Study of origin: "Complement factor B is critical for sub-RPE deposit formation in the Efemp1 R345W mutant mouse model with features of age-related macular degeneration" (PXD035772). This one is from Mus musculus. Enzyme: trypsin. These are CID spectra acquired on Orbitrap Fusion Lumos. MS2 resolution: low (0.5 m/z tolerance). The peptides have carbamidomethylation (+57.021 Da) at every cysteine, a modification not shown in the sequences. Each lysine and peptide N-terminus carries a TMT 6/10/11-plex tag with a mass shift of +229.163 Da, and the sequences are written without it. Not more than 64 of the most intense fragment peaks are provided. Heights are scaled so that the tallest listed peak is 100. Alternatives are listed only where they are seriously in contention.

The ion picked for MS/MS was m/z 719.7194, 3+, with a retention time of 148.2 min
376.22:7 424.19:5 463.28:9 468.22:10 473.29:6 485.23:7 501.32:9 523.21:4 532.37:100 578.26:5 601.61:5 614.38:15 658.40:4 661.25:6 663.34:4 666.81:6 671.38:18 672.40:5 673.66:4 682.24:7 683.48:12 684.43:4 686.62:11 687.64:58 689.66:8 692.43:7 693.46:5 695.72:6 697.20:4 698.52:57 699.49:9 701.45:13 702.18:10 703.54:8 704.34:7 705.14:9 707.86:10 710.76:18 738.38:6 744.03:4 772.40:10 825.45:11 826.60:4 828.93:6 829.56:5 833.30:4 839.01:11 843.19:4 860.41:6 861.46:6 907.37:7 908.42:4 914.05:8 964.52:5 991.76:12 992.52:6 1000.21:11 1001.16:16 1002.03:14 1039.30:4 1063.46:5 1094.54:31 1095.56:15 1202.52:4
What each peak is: 468.22 y4-17, 473.29 a3, 485.23 y4, 501.32 b3, 532.37 y9^2, 614.38 b4, 666.81 y12^2, 671.38 b5, 672.40 b5 isotope, 744.03 y14^2, 772.40 y15^2, 825.45 b7, 826.60 b7 isotope, 828.93 y16^2, 1063.46 y9, 1094.54 b10, 1095.56 b10 isotope
Candidates, best first: {"TGLLGPGPGDGCFTLPGRR": 0.99}
Modifications: only the fixed ones | Elemental formula: C91[13C]4H154N27[15N]O27S | Calculated monoisotopic mass: 2156.1363 Da | Error: +0.0 ppm | Share of listed intensity explained: 37% | Bond coverage: 6 of 18 | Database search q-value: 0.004 | Taxon: Mus musculus